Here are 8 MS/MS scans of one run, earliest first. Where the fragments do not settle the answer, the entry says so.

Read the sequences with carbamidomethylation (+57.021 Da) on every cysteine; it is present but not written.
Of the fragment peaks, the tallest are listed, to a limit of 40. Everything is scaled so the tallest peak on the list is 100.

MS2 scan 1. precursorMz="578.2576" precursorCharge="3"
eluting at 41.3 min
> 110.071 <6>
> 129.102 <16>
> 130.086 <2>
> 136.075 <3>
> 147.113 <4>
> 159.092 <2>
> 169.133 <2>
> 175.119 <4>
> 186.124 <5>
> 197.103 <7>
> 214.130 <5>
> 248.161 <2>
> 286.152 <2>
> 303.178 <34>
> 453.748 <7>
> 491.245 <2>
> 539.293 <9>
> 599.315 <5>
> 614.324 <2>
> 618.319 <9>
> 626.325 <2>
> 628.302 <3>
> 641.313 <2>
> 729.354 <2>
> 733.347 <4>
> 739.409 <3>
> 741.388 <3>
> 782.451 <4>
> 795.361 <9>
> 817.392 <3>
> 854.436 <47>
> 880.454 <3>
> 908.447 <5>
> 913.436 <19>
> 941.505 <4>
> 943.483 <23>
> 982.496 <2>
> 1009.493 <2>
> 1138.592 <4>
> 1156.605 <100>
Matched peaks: none made
Best hit: no confident match
Neutral mass: 1731.751 Da

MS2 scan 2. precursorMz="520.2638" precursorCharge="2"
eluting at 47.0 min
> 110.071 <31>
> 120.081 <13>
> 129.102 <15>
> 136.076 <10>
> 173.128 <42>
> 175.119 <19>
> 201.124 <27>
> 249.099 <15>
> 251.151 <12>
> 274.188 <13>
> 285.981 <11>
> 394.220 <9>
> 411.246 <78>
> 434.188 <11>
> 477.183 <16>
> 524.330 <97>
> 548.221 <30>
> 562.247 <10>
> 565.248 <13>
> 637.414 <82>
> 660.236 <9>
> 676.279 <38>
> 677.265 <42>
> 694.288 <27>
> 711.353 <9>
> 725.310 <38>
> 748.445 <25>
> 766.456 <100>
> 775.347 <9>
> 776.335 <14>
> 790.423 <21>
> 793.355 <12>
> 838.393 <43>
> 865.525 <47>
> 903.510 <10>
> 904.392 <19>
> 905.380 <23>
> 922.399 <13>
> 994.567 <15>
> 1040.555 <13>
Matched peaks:
838.393	y7
173.128	a2
725.310	y6
201.124	b2
129.102	y1-H2O
434.188	y4
562.247	y5
136.076	Y immonium
Best hit: SLLYQGDDK isolated at M+1
Confidence in the match: leaning
Alternative assignments: none close
Neutral mass: 1038.513 Da (M+1 peak)

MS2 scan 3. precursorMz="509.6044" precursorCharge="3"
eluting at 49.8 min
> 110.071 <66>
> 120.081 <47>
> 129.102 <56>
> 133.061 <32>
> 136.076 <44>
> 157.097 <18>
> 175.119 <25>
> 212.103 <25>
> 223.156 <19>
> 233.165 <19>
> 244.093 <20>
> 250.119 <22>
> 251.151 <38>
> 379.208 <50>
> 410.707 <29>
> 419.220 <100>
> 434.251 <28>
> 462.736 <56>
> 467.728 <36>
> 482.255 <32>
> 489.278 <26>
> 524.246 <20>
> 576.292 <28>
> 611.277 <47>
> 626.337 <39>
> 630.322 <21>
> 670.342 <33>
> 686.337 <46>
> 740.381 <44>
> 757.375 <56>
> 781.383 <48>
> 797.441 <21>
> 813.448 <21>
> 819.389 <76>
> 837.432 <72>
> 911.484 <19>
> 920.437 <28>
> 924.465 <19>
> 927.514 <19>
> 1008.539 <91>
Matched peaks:
781.383	y7
611.277	y5
136.076	Y immonium
175.119	y1
630.322	b5-NH3
524.246	y4
Best hit: KLYQNVGLSYGER
Confidence in the match: fairly confident
Alternative assignments: none close
Neutral mass: 1525.791 Da

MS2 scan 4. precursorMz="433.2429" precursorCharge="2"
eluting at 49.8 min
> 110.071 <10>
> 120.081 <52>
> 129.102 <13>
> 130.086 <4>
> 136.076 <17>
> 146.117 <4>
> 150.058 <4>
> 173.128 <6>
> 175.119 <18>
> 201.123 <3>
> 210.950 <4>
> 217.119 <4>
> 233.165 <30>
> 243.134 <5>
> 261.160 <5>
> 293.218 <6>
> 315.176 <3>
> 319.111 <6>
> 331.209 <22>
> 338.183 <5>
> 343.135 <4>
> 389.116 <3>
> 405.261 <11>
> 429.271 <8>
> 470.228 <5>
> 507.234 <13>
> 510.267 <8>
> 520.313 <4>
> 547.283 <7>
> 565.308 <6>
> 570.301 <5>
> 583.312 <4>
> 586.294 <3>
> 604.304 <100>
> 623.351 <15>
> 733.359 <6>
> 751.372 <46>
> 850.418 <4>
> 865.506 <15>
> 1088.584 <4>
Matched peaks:
175.119	y1
136.076	Y immonium
623.351	y5
510.267	y4
243.134	b2
338.183	y2
Best hit: LEIATYR
Confidence in the match: tentative
Alternative assignments: none close
Neutral mass: 864.471 Da

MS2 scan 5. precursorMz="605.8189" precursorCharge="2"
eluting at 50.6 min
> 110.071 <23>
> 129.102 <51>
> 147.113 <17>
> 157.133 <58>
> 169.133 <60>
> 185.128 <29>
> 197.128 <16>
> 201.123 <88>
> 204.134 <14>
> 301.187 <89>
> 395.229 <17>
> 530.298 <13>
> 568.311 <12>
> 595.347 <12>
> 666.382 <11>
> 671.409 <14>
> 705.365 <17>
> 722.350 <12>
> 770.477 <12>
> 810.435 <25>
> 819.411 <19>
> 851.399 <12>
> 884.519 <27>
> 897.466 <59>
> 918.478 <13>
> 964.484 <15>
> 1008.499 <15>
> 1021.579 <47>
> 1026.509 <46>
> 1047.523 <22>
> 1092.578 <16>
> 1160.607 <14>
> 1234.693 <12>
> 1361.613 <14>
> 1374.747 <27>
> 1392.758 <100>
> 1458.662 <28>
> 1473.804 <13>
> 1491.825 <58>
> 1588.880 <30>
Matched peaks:
897.466	y9
157.133	a2
129.102	y1-H2O
1026.509	y10
185.128	b2
810.435	y8
147.113	y1
395.229	y3
1008.499	y10-H2O
595.347	y5
666.382	y6
Best hit: ALESGSATVTFK
Confidence in the match: confident
Alternative assignments: none close
Neutral mass: 1209.623 Da

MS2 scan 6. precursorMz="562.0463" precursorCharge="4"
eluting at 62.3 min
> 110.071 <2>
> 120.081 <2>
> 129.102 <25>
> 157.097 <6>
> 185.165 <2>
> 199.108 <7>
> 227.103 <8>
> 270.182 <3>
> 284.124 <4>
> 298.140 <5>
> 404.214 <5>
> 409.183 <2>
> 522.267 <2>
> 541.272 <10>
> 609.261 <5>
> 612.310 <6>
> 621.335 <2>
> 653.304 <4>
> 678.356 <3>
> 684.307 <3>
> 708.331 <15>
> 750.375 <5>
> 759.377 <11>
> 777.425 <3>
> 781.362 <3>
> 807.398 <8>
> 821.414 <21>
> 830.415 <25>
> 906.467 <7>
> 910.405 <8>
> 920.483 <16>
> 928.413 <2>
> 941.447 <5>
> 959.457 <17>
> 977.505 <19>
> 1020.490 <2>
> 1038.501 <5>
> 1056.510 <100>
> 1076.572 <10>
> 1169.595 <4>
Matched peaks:
1056.510	y10
830.415	y8
129.102	a2
977.505	b10
959.457	y9
759.377	y7
1076.572	b11
541.272	y5
227.103	internal-PE
199.108	internal-PE-CO
906.467	b9
157.097	b2
612.310	y6
404.214	y4
941.447	y9-H2O
1038.501	y10-H2O
298.140	internal-PEA
1169.595	y11
653.304	internal-PEAFAH
777.425	b8
270.182	b3
678.356	b7
120.081	F immonium
110.071	H immonium
409.183	internal-VGHD
Best hit: GVLVGHDVEAVIPEAFAHGAEK
Confidence in the match: confident
Alternative assignments: none close
Neutral mass: 2244.156 Da

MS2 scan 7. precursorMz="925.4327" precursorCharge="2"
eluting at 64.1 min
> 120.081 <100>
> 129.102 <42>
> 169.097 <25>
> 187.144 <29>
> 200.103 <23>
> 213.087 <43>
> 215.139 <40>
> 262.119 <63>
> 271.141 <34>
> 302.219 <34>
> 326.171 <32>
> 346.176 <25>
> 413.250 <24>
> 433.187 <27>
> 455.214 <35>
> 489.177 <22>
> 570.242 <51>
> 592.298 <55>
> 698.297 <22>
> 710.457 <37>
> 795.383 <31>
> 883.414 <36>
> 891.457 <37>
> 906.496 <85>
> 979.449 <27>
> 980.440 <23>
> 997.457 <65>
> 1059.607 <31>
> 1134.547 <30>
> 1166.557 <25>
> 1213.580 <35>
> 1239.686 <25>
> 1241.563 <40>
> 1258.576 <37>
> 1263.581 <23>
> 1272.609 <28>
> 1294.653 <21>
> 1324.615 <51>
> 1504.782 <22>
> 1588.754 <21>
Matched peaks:
120.081	F immonium
262.119	b2
592.298	y5
570.242	internal-PDLED
1258.576	b11
891.457	y8
455.214	internal-PDLE
326.171	internal-PDL
1134.547	y10
346.176	internal-PFT
1263.581	y11
698.297	internal-PDLEDQ
1588.754	y14
Best hit: FNPDLEDQGKNPFTLD
Confidence in the match: fairly confident
Alternative assignments: none close
Neutral mass: 1848.851 Da

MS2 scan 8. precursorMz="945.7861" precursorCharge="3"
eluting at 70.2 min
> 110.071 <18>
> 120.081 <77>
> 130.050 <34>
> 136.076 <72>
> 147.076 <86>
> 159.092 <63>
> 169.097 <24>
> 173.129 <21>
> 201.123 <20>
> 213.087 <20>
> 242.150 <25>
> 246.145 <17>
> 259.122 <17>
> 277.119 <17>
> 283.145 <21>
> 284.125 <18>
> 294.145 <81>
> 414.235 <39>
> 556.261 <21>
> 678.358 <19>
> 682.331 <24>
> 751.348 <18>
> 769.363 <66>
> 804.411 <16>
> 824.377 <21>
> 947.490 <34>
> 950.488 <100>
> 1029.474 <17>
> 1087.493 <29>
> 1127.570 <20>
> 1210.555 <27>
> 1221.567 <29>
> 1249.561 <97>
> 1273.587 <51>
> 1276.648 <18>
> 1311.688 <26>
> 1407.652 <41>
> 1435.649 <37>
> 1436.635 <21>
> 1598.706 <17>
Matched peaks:
950.488	y8
120.081	F immonium
1210.555	b12
283.145	b6^2+
678.358	b7
110.071	H immonium
Best hit: HAGAEVICTDVGMAFPLDPPELMAHR isolated at M+1
Confidence in the match: tentative
Alternative assignments: none close
Neutral mass: 2834.336 Da (M+1 peak)

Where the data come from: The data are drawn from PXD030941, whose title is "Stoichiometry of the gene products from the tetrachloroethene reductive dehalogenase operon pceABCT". Cell-free extracts and soluble and membrane fractions from cultures grown on H2 with tetrachloroethene were analysed by discovery shotgun proteomics. These runs guided peptide selection for a targeted, heavy-peptide quantification. Proteolysis was carried out with trypsin. The instrument in this experiment was Orbitrap Exploris 480.